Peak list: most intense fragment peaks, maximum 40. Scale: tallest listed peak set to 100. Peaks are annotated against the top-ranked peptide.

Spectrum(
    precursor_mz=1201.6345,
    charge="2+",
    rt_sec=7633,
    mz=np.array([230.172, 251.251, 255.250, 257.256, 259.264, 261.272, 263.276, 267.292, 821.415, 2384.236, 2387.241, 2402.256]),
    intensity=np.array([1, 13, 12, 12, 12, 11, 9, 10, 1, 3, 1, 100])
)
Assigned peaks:
821.415: b4+
2402.256: parent+
Peptide: [+304.2071]-QLC[+57.0215]DNAGFDATNILNK[+304.2071]
Reliability: possible
Measured neutral mass: 2401.254 Da

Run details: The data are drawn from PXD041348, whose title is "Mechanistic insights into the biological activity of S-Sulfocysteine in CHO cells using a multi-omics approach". Taxon: Cricetulus griseus. Sample details: run type: fraction series; strain: CHO-K1 GS; material: cells; extract: tryptic peptides, high pH reversed-phase fraction; fraction: fraction 3. Digestion was done with trypsin. What were the spectra measured on? timsTOF Pro.